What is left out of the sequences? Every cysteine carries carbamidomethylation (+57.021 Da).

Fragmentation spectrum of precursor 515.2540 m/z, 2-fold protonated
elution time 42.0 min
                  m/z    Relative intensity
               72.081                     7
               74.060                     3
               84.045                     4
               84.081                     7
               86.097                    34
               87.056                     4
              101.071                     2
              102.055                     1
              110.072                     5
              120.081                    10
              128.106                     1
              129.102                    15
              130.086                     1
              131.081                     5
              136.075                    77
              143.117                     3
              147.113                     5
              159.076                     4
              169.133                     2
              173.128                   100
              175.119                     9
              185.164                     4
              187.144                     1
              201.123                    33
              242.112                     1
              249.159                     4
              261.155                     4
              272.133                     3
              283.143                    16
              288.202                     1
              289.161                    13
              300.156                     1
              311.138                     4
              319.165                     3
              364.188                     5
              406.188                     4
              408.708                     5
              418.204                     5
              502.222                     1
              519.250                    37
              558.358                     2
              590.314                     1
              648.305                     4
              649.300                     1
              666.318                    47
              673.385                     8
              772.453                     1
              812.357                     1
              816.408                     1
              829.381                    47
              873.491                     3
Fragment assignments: 175.12 is y1 +R, 289.16 is y2 +N, 418.20 is y3 +E, 519.25 is y4 +T, 666.32 is y5 +F, 829.38 is y6 +Y, 201.12 is b2 +SL, 364.19 is b3 +Y, 272.13 is y2-NH3, 502.22 is y4-NH3, 648.31 is y5-H2O, 812.36 is y6-NH3, 406.19 is y6-H2O++, 173.13 is a2, 283.14 is internal YF-CO, 311.14 is internal YF, 74.06 is immonium T, 84.05 is immonium E-H2O, 86.10 is immonium L/I, 87.06 is immonium N, 102.06 is immonium E, 120.08 is immonium F, 136.08 is immonium Y
Call: SLYFTENR - 0.99
Elemental formula: C46H68N12O15
Precursor error: +0.7 ppm
Share of listed intensity explained: 82%
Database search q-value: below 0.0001
Source protein: Ubiquitin carboxyl-terminal hydrolase (100122689, A0A7M7TC85)
Location: 631-638

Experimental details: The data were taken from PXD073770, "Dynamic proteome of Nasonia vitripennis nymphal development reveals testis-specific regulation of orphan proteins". Sample organism: Nasonia vitripennis. Digest: trypsin. The data come from Q Exactive HF.